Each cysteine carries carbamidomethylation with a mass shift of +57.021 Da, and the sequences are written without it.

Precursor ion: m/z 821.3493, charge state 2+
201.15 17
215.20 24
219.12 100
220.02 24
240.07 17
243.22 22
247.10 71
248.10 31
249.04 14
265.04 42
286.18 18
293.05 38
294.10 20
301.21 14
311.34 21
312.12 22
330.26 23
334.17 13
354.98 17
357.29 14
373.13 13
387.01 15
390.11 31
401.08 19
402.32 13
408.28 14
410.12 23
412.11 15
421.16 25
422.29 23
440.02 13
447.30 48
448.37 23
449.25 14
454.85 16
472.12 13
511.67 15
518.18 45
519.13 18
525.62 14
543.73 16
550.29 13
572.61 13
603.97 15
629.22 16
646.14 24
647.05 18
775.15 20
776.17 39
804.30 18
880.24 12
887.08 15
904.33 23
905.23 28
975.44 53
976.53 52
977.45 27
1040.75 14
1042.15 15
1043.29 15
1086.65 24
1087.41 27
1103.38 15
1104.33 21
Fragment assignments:
a2+: 219.12
b2+: 247.10
y3-NH3+: 373.13
y3+: 390.11
b3+: 410.12
y4+: 447.30
y5+: 518.18
y5+ M+1: 519.13
y6-NH3+: 629.22
y6+: 646.14
y7+: 775.15
y8+: 904.33
y9+: 975.44
y10+: 1103.38
Rank 1: DMYEQAEEQAGGWK
Chance of being right: 99%
Elemental formula: C70H100N18O26S
Calculated mass: 1640.6777 Da
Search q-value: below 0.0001
Protein match: Flavohemoprotein (hmp, P49852)
Protein positions: 139-152
Measured neutral mass: 1640.684 Da
Order not shown by the fragments: D1-M2, G12-K14

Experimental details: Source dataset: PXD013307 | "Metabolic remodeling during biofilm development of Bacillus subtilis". In terms of species, the sample is from Bacillus subtilis subsp. subtilis NCIB 3610 = ATCC 6051 = DSM 10. Sample details: strain: NCIB 3610; material: pellicle biofilm cells; time: 32 h. The digesting enzyme was trypsin. Fragmentation = HCD. Fragment masses are of low resolution, good to about 0.5 m/z.